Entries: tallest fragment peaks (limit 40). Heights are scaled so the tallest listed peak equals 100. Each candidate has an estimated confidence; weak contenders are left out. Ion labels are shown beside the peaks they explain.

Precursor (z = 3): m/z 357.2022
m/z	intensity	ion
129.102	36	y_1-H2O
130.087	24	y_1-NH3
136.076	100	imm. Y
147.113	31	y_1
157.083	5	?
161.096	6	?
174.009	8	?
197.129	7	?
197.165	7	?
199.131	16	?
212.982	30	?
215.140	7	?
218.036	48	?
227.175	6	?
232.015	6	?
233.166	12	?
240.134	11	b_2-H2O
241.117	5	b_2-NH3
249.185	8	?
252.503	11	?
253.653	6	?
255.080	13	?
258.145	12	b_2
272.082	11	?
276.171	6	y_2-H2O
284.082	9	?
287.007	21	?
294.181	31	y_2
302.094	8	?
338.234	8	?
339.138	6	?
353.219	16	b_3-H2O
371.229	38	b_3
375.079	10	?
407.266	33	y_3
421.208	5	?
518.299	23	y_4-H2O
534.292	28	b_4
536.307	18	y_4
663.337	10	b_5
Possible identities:
1) KELYELFK: 0.99
Modifications: none; Precursor error: -0.7 ppm; Share of listed intensity explained: 61%; Bond coverage: 6 of 7; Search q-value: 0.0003; Source protein: Calcium-binding protein 4a (cbpD1, Q54RF4); Protein positions: 33-40; Measured neutral mass: 1068.585 Da; Residues the ladder does not order: K1-E2

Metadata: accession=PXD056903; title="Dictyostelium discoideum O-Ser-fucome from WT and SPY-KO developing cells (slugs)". Species: Dictyostelium discoideum. The sample: strain: AX3; genotype: wild type; treatment: immunoprecipitation with anti-O-Ser-fucose antibody; extract: anti-FOS immunoprecipitate. Digested with trypsin. Spectra from Q Exactive Plus, fragmentation method HCD.